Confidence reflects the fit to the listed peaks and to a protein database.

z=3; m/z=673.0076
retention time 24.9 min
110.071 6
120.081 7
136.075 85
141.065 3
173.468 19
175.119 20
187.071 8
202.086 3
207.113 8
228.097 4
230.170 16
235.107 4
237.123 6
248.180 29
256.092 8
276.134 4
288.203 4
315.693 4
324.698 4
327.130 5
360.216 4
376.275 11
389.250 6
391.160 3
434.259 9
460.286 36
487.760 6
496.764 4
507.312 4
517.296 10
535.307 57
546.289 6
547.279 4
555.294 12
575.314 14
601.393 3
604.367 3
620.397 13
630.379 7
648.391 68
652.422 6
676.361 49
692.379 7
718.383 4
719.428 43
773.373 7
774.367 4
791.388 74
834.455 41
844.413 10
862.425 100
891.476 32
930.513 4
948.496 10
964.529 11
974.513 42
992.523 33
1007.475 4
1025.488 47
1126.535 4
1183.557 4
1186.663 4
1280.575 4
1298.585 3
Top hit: [+229.1629]-GFTIADGTYADTDATLR 99%
Modifications: a TMT 6/10/11-plex tag on the N-terminus
Molecular formula: C85[13C]4H138N21[15N]O31
Calculated mass: 2016.0003 Da
Precursor mass error: +0.3 ppm
Explained intensity: 83%
Cleavages seen: 15 of 16
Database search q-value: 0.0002
Residues whose order the peaks leave open: G1-F2
Interpreted peaks:
110.071 6 = unassigned
120.081 7 = Imm-F
136.075 85 = Imm-Y
141.065 3 = unassigned
173.468 19 = unassigned
175.119 20 = y1
187.071 8 = internal AD
202.086 3 = unassigned
207.113 8 = internal YA-CO
228.097 4 = unassigned
230.170 16 = intact tag
235.107 4 = internal YA
237.123 6 = unassigned
248.180 29 = unassigned
256.092 8 = unassigned
276.134 4 = unassigned
288.203 4 = y2
315.693 4 = unassigned
324.698 4 = unassigned
327.130 5 = unassigned
360.216 4 = unassigned
376.275 11 = unassigned
389.250 6 = y3
391.160 3 = unassigned
434.259 9 = b2
460.286 36 = y4
487.760 6 = unassigned
496.764 4 = unassigned
507.312 4 = a3
517.296 10 = b3-H2O
535.307 57 = b3
546.289 6 = unassigned
547.279 4 = unassigned
555.294 12 = unassigned
575.314 14 = y5
601.393 3 = unassigned
604.367 3 = unassigned
620.397 13 = a4
630.379 7 = b4-H2O
648.391 68 = b4
652.422 6 = unassigned
676.361 49 = y6
692.379 7 = unassigned
718.383 4 = unassigned
719.428 43 = b5
773.373 7 = y7-H2O
774.367 4 = y7-NH3
791.388 74 = y7
834.455 41 = b6
844.413 10 = y8-H2O
862.425 100 = y8
891.476 32 = b7
930.513 4 = unassigned
948.496 10 = unassigned
964.529 11 = a8
974.513 42 = b8-H2O
992.523 33 = b8
1007.475 4 = y9-H2O
1025.488 47 = y9
1126.535 4 = y10
1183.557 4 = y11
1186.663 4 = unassigned
1280.575 4 = y12-H2O
1298.585 3 = y12

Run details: The sample was obtained from Thermochaetoides thermophila. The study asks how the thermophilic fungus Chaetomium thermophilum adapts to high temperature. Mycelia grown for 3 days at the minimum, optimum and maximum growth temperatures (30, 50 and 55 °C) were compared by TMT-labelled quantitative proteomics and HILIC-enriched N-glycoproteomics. Sample conditions: strain: CGMCC 3.17990; material: mycelium; medium: CCM medium; time: 3 days growth; temperature: 30, 50 and 55 °C mixed in one TMT set; fraction: 10. Proteins were cut into peptides with trypsin. Instrument: Q Exactive Plus (fragmentation by HCD).